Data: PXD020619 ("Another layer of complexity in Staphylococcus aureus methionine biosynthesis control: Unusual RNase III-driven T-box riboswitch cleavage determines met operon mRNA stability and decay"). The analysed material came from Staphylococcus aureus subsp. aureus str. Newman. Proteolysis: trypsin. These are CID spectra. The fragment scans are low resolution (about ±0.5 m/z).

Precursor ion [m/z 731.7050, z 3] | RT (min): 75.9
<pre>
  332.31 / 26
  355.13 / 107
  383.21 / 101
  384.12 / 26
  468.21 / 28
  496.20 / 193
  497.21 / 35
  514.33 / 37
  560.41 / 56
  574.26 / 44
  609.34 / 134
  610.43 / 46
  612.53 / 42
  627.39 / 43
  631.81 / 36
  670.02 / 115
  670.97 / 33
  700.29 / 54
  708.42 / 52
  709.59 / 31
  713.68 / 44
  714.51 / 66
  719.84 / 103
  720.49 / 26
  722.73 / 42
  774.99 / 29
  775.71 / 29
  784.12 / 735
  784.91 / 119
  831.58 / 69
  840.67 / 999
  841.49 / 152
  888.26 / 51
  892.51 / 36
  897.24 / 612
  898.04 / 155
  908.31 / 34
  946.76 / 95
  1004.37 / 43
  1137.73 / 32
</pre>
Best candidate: EGDVLLVENTRYEDLDGKK - 0.99
Modified residues: none
Formula: C94H153N25O35
Calculated monoisotopic mass: 2192.0961 Da
Precursor mass error: -1.3 ppm
Bonds covered: 7 of 18
Protein's organism: Staphylococcus aureus
Observed mass: 2192.093 Da
Residues the ladder does not order: E1-G2, V7-D14, L15-D16, G17-K19
Fragment ions:
<pre>
  332.31 / 26 y3
  355.13 / 107 ?
  383.21 / 101 b4-H2O
  384.12 / 26 b4-H2O 13C
  468.21 / 28 ?
  496.20 / 193 b5-H2O
  497.21 / 35 b5-H2O 13C
  514.33 / 37 b5
  560.41 / 56 y5
  574.26 / 44 ?
  609.34 / 134 b6-H2O
  610.43 / 46 b6-H2O 13C
  612.53 / 42 ?
  627.39 / 43 b6
  631.81 / 36 ?
  670.02 / 115 y11²⁺ or y17³⁺
  670.97 / 33 ?
  700.29 / 54 ?
  708.42 / 52 b7-H2O
  709.59 / 31 b7-H2O 13C
  713.68 / 44 ?
  714.51 / 66 ?
  719.84 / 103 ?
  720.49 / 26 ?
  722.73 / 42 ?
  774.99 / 29 ?
  775.71 / 29 ?
  784.12 / 735 y13²⁺
  784.91 / 119 ?
  831.58 / 69 ?
  840.67 / 999 y14²⁺
  841.49 / 152 ?
  888.26 / 51 ?
  892.51 / 36 ?
  897.24 / 612 y15²⁺
  898.04 / 155 ?
  908.31 / 34 ?
  946.76 / 95 y16²⁺
  1004.37 / 43 y17²⁺
  1137.73 / 32 ?
</pre>